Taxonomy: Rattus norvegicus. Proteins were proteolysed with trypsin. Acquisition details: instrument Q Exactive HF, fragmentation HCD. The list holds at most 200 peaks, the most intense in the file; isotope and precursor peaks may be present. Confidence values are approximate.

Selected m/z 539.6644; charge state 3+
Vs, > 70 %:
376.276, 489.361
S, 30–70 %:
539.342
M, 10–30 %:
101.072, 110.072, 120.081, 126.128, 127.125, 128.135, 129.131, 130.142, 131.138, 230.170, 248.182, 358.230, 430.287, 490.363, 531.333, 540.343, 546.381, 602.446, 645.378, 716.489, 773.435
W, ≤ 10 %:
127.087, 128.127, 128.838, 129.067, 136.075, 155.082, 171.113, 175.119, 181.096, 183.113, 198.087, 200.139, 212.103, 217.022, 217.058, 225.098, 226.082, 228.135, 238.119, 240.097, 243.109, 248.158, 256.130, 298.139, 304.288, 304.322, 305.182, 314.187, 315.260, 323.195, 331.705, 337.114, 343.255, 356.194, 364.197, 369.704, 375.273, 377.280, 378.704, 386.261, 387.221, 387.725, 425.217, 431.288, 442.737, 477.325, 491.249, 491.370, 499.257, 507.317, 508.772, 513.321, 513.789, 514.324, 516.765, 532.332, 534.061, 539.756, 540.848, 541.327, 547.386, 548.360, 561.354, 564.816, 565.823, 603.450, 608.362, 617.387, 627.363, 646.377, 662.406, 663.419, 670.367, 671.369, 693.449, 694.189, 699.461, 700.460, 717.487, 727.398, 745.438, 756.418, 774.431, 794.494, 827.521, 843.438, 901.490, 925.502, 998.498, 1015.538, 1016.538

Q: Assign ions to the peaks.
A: 376.276 y1; 489.361 y2; 602.446 y3; 716.489 y4; 343.255 b1; 430.287 b2; 531.333 b3; 645.378 b4; 773.435 b5; 901.490 b6; 1015.538 b7; 699.461 y4-NH3; 827.521 y5-NH3; 513.321 b3-H2O; 627.363 b4-H2O; 315.260 a1; 745.438 a5; 200.139 int. NI-CO; 228.135 int. NI; 243.109 int. NQ; 356.194 int. QNI; 101.072 immonium Q; 230.170 tag ion; 126.128 reporter; 127.125 reporter; 128.127 reporter; 128.135 reporter; 129.131 reporter; 130.142 reporter; 131.138 reporter; 377.280 y1 iso1; 431.288 b2 iso1; 490.363 y2 iso1; 491.370 y2 iso2; 514.324 b3-H2O iso1; 532.332 b3 iso1; 603.450 y3 iso1; 646.377 b4 iso1; 700.460 y4-NH3 iso1; 717.487 y4 iso1; 1016.538 b7 iso1

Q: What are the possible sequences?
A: [TMT6plex]-LSTNQQNILK[TMT6plex] [99%]

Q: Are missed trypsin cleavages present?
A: There are none.

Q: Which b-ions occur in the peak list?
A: b1, b2, b3, b4, b5, b6 and b7.

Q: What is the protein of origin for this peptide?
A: Transmembrane protein 33 (Tmem33, Q9Z142), residues 149 to 158.

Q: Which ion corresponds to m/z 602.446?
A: At m/z 602.446: y3, corresponding to the last 3 residues (ILK), charge 1+.